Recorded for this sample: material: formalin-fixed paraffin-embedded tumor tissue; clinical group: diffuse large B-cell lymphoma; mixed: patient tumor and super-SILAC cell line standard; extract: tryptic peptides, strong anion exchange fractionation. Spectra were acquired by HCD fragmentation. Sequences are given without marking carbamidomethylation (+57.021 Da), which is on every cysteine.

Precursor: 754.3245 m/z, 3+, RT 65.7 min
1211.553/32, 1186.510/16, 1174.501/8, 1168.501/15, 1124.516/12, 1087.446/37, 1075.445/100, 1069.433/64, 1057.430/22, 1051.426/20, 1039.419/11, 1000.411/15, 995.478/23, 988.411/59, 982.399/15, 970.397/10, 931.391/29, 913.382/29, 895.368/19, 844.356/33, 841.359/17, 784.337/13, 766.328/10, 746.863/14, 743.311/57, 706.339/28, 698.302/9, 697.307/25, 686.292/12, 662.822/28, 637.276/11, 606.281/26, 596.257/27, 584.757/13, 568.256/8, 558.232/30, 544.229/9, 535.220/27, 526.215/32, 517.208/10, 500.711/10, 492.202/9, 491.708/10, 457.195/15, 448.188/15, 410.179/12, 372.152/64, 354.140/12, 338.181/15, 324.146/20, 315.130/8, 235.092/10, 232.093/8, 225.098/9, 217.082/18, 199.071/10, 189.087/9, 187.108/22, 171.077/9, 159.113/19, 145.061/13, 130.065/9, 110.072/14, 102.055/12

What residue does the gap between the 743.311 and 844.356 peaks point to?
The gap comes to 101.045. The residue that fits is threonine (T), residue mass 101.048.

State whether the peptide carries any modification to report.
None to report.

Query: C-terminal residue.
E, glutamate.

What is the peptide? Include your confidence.
GSAGHWTSESSVSGSTGQWHSE
Probability: 0.99

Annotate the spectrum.
  102.055 imm. E
  110.072 imm. H
  145.061 b2
  159.113 int SV-CO
  171.077 int TS-H2O
  187.108 int SV
  189.087 int TS
  217.082 y2-H2O
  225.098 int HS
  232.093 int SGS
  235.092 y2
  324.146 int HW
  354.140 y3-H2O
  372.152 y3
  410.179 b5
  448.188 b9-H2O²⁺
  457.195 b9²⁺
  491.708 b10-H2O²⁺
  500.711 b10²⁺
  535.220 b11-H2O²⁺
  544.229 b11²⁺
  558.232 y4
  584.757 b12-H2O²⁺
  596.257 b6
  637.276 b13²⁺
  686.292 y5
  697.307 b7
  743.311 y6
  766.328 b8-H2O
  784.337 b8
  844.356 y7
  895.368 b9-H2O
  913.382 b9
  931.391 y8
  970.397 y9-H2O
  982.399 b10-H2O
  988.411 y9
  1000.411 b10
  1057.430 y10-H2O
  1069.433 b11-H2O
  1075.445 y10
  1087.446 b11
  1168.501 b12-H2O
  1174.501 y11
  1186.510 b12

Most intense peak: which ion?
That peak, m/z 1075.445, is y10: the last 10 residues (SGSTGQWHSE), charge 1+.

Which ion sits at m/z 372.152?
At m/z 372.152 the ion is y3, which denotes the last 3 residues (HSE), charge 1+.

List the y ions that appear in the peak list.
y2, y3, y4, y5, y6, y7, y8, y9, y10 and y11.